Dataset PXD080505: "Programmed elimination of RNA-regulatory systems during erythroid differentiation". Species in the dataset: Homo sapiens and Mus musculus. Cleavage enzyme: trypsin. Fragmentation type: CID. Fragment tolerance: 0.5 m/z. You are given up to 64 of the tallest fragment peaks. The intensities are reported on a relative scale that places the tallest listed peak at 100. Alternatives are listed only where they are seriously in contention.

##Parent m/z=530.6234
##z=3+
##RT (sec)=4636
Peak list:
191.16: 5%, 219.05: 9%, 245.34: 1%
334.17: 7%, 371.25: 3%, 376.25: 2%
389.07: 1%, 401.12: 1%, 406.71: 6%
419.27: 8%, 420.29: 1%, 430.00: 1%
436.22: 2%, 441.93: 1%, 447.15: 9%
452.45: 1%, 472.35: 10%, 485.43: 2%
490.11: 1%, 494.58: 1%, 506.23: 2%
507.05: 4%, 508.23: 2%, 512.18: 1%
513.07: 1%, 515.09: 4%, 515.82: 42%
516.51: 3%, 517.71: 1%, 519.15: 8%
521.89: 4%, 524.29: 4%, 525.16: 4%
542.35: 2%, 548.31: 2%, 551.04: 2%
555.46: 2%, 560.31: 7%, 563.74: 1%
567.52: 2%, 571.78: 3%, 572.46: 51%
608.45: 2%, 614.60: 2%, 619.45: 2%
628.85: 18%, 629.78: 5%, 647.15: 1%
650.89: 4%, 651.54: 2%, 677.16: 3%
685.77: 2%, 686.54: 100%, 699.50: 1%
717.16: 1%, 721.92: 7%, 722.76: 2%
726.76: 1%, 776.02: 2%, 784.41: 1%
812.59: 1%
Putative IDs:
#1 FADILSMADHLK(tmt), 99%
Chemical formula: C69[13C]4H117N16[15N]O20S
Theoretical neutral mass: 1588.8486 Da
Share of listed intensity explained: 74%
Bonds covered: 7 of 11
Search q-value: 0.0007
Residues the ladder does not order: S6-M7, D9-K12
Interpreted peaks:
  191.16 a2
  219.05 b2
  334.17 b3
  371.25 y4^2+
  406.71 y5^2+
  419.27 a4
  447.15 b4
  472.35 y6^2+ or y2-17
  515.82 y7^2+
  560.31 b5
  572.46 y8^2+
  628.85 y9^2+
  686.54 y10^2+
  721.92 y11^2+